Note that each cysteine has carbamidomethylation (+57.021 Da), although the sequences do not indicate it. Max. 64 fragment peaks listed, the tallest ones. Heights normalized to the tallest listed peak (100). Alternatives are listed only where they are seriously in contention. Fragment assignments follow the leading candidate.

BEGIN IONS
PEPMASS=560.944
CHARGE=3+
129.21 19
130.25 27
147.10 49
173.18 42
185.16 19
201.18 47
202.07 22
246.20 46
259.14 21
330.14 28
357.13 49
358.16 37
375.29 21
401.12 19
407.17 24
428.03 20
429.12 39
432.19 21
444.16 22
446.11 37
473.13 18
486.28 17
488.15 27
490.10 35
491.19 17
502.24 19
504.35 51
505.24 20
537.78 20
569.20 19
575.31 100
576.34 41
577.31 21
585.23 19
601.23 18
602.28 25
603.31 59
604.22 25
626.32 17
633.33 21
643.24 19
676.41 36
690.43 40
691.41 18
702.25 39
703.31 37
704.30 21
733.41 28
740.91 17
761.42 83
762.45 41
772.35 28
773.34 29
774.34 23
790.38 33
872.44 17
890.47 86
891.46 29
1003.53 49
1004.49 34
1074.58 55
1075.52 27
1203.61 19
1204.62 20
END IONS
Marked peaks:
147.10: y1
603.31: y5
690.43: y6
761.42: y7
890.47: y8
446.11: y8^2+
1003.53: y9
502.24: y9^2+
1074.58: y10
537.78: y10^2+
1203.61: y11
602.28: y11^2+
740.91: y13^2+
201.18: b2
129.21: y1-H2O
872.44: y8-H2O
173.18: a2
604.22: y5 iso1
691.41: y6 iso1
762.45: y7 iso1
891.46: y8 iso1
1004.49: y9 iso1
1075.52: y10 iso1
Peptide matches:
#1 ISNYEALEASGQDRK - 99%
PTMs: none
Elemental formula: C70H113N21O27
Source protein: ABC-1 (Tery_3425, Q10Z03)
Position in protein: 262-276

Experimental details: This sample is of Trichodesmium erythraeum IMS101 origin. Protease for the digest: trypsin. Spectra from Orbitrap Fusion. Fragment masses are of low resolution, good to about 0.5 m/z.